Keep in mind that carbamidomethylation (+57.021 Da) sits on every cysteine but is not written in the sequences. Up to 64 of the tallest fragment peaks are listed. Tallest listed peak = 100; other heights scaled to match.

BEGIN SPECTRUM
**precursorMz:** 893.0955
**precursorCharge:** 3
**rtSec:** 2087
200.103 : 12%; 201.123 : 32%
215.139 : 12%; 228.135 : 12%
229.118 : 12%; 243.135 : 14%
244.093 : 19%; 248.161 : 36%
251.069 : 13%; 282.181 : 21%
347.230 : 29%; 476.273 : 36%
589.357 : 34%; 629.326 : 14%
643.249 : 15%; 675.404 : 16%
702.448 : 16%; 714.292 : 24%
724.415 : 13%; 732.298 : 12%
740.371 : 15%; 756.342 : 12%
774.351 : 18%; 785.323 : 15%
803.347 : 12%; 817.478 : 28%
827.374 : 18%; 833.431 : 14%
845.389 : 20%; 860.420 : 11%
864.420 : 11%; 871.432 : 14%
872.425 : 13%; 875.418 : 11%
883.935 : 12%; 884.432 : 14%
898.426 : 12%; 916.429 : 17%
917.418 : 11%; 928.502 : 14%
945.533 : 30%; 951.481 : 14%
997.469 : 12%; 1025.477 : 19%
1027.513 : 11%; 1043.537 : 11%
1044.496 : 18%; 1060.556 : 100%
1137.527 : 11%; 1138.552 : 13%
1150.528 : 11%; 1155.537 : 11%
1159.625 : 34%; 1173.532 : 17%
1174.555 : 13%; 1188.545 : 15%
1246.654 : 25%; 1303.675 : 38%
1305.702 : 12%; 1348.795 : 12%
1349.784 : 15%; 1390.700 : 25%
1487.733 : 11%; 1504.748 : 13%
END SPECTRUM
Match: ISVTDEEAAQENSGSVDQDILEVTK (prob. 99%)
Formula: C110H181N29O48; Theoretical neutral mass: 2676.2614 Da; Error: +1.2 ppm; Share of listed intensity explained: 64%; Cleavages seen: 18 of 24; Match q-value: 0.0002; Precursor neutral mass: 2676.265 Da
Fragment matches:
248.161: y2
347.230: y3
476.273: y4
589.357: y5
702.448: y6
817.478: y7
945.533: y8
1060.556: y9
1159.625: y10
1246.654: y11
1303.675: y12
1390.700: y13
1504.748: y14
201.123: b2
774.351: b7
845.389: b8
916.429: b9
1044.496: b10
1173.532: b11
928.502: y8-NH3
1043.537: y9-NH3
1487.733: y14-NH3
872.425: y16-H2O++
282.181: b3-H2O
756.342: b7-H2O
827.374: b8-H2O
898.426: b9-H2O
1155.537: b11-H2O
200.103: int AQ
215.139: int LE-CO
229.118: int DI
243.135: int LE
244.093: int EN

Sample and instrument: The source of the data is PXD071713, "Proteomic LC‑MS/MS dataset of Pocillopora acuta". The sample is from Pocillopora acuta. Protease used: trypsin. Mass spectrometer: Q Exactive HF. Fragmentation method: HCD.